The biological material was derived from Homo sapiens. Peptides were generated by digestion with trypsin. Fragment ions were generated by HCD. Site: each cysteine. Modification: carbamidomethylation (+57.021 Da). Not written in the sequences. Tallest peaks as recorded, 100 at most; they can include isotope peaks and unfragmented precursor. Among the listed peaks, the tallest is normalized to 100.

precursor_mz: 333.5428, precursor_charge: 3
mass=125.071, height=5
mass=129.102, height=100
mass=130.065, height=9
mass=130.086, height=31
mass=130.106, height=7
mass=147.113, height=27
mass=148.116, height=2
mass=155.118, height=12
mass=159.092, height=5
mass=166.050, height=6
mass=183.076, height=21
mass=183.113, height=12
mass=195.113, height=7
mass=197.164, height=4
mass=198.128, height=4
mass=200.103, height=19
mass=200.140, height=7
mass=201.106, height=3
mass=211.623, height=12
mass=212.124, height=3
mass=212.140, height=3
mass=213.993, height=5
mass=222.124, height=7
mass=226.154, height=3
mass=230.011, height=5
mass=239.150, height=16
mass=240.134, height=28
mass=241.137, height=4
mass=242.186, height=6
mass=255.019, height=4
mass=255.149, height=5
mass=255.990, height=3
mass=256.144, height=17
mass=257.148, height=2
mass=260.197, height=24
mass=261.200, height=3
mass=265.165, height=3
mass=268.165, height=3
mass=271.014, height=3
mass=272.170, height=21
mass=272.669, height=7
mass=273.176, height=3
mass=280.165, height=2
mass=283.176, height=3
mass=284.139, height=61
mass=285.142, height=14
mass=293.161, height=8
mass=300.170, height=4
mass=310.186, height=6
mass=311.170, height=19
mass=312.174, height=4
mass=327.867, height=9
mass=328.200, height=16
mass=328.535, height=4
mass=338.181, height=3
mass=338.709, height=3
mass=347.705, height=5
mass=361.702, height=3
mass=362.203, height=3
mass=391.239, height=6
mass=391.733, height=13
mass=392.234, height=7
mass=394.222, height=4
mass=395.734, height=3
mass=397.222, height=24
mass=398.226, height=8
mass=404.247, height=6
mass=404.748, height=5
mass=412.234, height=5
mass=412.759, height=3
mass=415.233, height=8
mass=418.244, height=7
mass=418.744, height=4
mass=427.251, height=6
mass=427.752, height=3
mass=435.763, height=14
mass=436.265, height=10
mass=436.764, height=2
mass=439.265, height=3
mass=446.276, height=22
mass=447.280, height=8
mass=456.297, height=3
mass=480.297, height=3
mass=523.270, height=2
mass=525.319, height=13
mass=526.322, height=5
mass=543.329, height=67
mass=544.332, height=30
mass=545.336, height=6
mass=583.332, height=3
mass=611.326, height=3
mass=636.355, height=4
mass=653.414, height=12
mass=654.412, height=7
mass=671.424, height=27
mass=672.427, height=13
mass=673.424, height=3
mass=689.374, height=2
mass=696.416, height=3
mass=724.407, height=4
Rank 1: KAQKPWLK (almost certain, 99%)
Modified residues: none | Formula: C48H79N13O10 | Error: -0.7 ppm | Protein: Protein kinase C and casein kinase substrate in neurons protein 3 (PACSIN3, Q9UKS6) | Observed mass: 997.607 Da
Fragment matches:
* 147.113 = y1
* 260.197 = y2
* 446.276 = y3
* 543.329 = y4
* 272.170 = y4²⁺
* 671.424 = y5
* 435.763 = y7²⁺
* 200.140 = b2
* 328.200 = b3
* 456.297 = b4
* 129.102 = y1-H2O
* 130.086 = y1-NH3
* 242.186 = y2-H2O
* 525.319 = y4-H2O
* 391.733 = y6-NH3²⁺
* 427.251 = y7-NH3²⁺
* 183.113 = b2-NH3
* 310.186 = b3-H2O
* 311.170 = b3-NH3
* 439.265 = b4-NH3
* 361.702 = b6-NH3²⁺
* 418.244 = b7-NH3²⁺
* 327.867 = p-NH3³⁺
* 397.222 = int. PWL
* 412.234 = int. KPW
* 159.092 = immonium W
* 130.106 = y1-H2O iso1
* 148.116 = y1 iso1
* 261.200 = y2 iso1
* 272.669 = y4²⁺ iso1
* 312.174 = b3-NH3 iso1
* 392.234 = y6-NH3²⁺ iso1
* 398.226 = int. PWL iso1
* 418.744 = b7-NH3²⁺ iso1
* 427.752 = y7-NH3²⁺ iso1
* 436.265 = y7²⁺ iso1
* 436.764 = y7²⁺ iso2
* 447.280 = y3 iso1
* 526.322 = y4-H2O iso1
* 544.332 = y4 iso1
* 545.336 = y4 iso2
* 672.427 = y5 iso1